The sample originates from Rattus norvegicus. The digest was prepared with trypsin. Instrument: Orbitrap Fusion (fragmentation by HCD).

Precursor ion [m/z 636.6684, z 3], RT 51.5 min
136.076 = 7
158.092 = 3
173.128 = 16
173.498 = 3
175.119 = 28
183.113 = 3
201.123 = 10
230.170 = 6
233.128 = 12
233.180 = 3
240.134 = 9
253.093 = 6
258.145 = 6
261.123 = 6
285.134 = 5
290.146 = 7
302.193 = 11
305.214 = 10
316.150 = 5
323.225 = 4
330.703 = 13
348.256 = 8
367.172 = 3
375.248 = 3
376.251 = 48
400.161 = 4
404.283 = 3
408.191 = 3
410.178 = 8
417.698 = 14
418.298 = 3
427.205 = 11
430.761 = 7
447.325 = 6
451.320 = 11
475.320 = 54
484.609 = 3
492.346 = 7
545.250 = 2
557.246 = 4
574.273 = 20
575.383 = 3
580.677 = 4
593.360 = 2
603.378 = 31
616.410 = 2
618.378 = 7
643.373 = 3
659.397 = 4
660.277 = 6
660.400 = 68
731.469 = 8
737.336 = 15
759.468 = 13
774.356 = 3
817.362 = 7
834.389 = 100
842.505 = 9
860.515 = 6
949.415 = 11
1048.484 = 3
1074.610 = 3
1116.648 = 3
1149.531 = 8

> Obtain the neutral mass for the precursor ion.
First m/z − 1.00728, then × 3: 1906.983 Da.

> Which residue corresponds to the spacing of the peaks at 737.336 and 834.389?
The distance between the peaks is 97.053, which fits the residue mass of proline (P), 97.053.

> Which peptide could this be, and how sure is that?
[TMTpro]-AVQGVTVDPYFHDR
P(correct): 0.99

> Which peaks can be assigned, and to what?
136.076: imm. Y; 158.092: y1-NH3; 173.128: internal-VT-CO; 175.119: y1; 183.113: internal-VT-H2O; 201.123: internal-VT; 233.128: internal-PY-CO; 240.134: internal-GVT-H2O; 253.093: internal-HD; 258.145: internal-GVT; 261.123: internal-PY; 285.134: internal-FH; 290.146: y2; 305.214: whole tag; 316.150: internal-TVD; 348.256: a1; 376.251: b1; 400.161: internal-FHD; 408.191: internal-PYF; 410.178: y3-NH3; 417.698: y6++; 427.205: y3; 447.325: a2; 475.320: b2; 545.250: internal-PYFH; 557.246: y4-NH3; 574.273: y4; 575.383: a3; 603.378: b3; 643.373: b4-NH3; 660.277: internal-PYFHD; 660.400: b4; 731.469: a5; 737.336: y5; 759.468: b5; 817.362: y6-NH3; 834.389: y6; 842.505: b6-H2O; 860.515: b6; 949.415: y7; 1048.484: y8; 1074.610: b8; 1149.531: y9

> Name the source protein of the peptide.
Meiosis regulator for oocyte development (Mios, D3Z9C0), residues 226 to 239 (other genes whose proteins hold it: 1).

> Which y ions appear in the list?
y1, y2, y3, y4, y5, y6, y7, y8 and y9.

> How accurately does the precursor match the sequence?
The m/z should be 636.6693 in theory, so the error is -1.5 ppm.